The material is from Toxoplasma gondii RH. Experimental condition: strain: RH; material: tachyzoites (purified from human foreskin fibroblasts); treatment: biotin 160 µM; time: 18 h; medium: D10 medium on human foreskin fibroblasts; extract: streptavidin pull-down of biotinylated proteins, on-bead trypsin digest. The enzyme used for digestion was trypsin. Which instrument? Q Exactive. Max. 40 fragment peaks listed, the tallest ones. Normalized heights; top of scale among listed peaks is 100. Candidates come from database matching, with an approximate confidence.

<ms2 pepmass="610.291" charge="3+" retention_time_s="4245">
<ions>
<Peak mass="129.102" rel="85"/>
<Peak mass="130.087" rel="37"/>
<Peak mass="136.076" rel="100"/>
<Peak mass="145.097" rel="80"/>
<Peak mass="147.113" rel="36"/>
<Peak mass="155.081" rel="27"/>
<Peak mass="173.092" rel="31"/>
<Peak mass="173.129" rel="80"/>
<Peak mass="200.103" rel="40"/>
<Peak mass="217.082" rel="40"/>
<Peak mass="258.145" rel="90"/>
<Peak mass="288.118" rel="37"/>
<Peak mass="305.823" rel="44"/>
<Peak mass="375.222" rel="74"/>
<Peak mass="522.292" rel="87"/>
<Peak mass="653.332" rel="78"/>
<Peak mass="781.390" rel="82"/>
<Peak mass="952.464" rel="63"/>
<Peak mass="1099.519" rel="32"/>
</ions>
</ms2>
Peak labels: 147.11 = y1, 375.22 = y3, 522.29 = y4, 653.33 = y5, 781.39 = y7, 952.46 = y9, 1099.52 = y10, 173.09 = b2, 129.10 = y1-H2O, 130.09 = y1-NH3, 258.15 = y2-H2O, 155.08 = b2-H2O, 145.10 = a2, 200.10 = internal AQ, 217.08 = internal SE, 288.12 = internal SEA
Peptide call: ATSEAQAAFGNGAMFVEK
Match confidence: strong
Elemental formula: C79H121N21O27S
Theoretical neutral mass: 1827.8461 Da
Cleavages seen: 8 of 17
From protein: pyruvate carboxylase (BN1205_032410, V4YQK1)
Position in protein: 393-410
Taxon: Toxoplasma gondii